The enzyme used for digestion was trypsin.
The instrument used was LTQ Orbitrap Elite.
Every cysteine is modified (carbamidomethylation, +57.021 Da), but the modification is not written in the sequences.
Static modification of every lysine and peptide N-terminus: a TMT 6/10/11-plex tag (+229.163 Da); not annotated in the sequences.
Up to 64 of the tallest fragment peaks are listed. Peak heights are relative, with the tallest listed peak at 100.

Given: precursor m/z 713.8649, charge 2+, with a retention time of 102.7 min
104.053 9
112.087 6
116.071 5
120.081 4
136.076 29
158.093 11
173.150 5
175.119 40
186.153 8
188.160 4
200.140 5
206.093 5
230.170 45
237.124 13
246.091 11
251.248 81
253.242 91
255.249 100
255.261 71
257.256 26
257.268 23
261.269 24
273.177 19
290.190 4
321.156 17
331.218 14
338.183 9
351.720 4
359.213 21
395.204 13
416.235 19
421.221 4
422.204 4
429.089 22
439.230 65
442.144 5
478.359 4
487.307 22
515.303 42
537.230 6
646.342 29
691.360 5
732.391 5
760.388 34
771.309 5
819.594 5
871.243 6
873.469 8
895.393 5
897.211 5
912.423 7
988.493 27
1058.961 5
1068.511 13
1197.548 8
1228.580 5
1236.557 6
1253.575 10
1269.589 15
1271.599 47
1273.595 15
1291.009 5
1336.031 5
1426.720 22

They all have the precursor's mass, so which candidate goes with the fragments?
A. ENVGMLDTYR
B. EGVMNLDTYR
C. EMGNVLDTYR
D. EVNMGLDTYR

Answer: B
Series b and y, matched ions: 8 for A, 12 for B, 8 for C and 8 for D.

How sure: confident
Fragment ions: 104.053: Imm-M, 112.087: Imm-R-NH3, 136.076: Imm-Y, 158.093: y1-NH3, 175.119: y1, 230.170: cleaved tag, 321.156: y2-NH3, 331.218: a1, 338.183: y2, 359.213: b1, 416.235: b2, 421.221: y3-H2O, 422.204: y3-NH3, 439.230: y3, 487.307: a3, 515.303: b3, 537.230: y4-NH3, 646.342: b4, 732.391: a5, 760.388: b5, 873.469: b6, 895.393: y7-NH3, 912.423: y7, 988.493: b7, 1068.511: y9, 1426.720: p